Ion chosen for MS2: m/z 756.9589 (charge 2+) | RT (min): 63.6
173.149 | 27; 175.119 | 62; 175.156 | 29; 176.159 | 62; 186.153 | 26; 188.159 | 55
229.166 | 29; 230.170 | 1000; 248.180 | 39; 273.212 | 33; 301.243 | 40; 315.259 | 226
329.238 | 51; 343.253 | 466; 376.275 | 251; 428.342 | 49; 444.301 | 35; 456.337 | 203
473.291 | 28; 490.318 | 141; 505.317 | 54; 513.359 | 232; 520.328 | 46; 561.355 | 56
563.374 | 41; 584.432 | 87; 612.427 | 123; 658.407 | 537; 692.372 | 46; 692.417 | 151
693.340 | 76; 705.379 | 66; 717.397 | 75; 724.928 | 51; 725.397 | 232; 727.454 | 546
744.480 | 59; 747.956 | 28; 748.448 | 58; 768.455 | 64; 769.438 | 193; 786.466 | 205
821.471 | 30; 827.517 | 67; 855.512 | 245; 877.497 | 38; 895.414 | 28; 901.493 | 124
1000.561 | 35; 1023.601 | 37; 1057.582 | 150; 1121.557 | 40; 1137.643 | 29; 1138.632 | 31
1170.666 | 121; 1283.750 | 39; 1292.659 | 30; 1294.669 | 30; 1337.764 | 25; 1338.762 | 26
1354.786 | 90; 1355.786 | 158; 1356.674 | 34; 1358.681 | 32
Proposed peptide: [+229.1629]-LLGVDQPANK[+229.1629]
Est. probability: 99%
Also possible: none
Modified residues: a TMT 6/10/11-plex tag on the N-terminus and a TMT 6/10/11-plex tag on K10
Chemical formula: C62[13C]8H119N15[15N]2O19
Calculated mass: 1511.9077 Da
Precursor error: -3.0 ppm
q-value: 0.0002
Precursor neutral mass: 1511.903 Da
Residues whose order the peaks leave open: none
Identified fragments:
376.275  y1
490.318  y2
561.355  y3
658.407  y4
786.466  y5
901.493  y6
1000.561  y7
1057.582  y8
1170.666  y9
343.253  b1
456.337  b2
513.359  b3
612.427  b4
727.454  b5
855.512  b6
1023.601  b8
1137.643  b9
473.291  y2-NH3
769.438  y5-NH3
315.259  a1
428.342  a2
584.432  a4
827.517  a6
747.956  precursor-H2O²⁺
748.448  precursor-NH3²⁺
230.170  whole tag

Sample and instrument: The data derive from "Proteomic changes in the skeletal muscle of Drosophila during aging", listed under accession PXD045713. Source species: Drosophila melanogaster. Sample conditions: run type: fraction series; strain: w1118; material: thorax (skeletal muscle), male; mixed conditions: age 1 week and 8 weeks; fraction: 2. Peptides were generated by digestion with trypsin. Instrument: Orbitrap Fusion; fragmentation: HCD.